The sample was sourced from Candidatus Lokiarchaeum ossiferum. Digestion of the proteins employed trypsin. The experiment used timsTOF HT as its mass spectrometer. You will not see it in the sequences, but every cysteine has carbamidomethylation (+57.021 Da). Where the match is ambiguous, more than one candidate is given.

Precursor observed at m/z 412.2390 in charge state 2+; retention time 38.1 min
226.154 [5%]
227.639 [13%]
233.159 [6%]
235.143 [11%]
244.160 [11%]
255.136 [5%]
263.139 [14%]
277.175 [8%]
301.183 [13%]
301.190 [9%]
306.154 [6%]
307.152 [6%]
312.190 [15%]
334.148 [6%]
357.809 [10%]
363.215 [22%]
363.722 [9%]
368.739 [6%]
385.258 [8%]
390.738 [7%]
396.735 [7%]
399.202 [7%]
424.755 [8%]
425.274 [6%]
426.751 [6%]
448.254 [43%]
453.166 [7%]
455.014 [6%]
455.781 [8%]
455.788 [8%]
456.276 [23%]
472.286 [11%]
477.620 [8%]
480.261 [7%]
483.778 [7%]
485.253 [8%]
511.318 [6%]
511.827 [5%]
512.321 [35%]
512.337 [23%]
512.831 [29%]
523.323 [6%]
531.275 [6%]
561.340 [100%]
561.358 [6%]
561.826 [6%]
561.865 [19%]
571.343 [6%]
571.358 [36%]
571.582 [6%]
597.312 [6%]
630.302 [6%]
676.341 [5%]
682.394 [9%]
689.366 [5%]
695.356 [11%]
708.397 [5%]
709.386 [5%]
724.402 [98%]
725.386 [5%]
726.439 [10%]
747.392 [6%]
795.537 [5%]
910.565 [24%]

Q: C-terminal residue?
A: Residue: lysine (K).

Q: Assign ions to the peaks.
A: 226.154: y2-H2O, 235.143: a2, 263.139: b2, 301.190: y3, 448.254: y4, 561.340: y5, 724.402: y6

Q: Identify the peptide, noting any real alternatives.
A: VYIFGPK - strong

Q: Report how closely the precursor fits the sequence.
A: A theoretical m/z of 412.2393 puts the error at -0.6 ppm.

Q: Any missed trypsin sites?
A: No missed cleavages.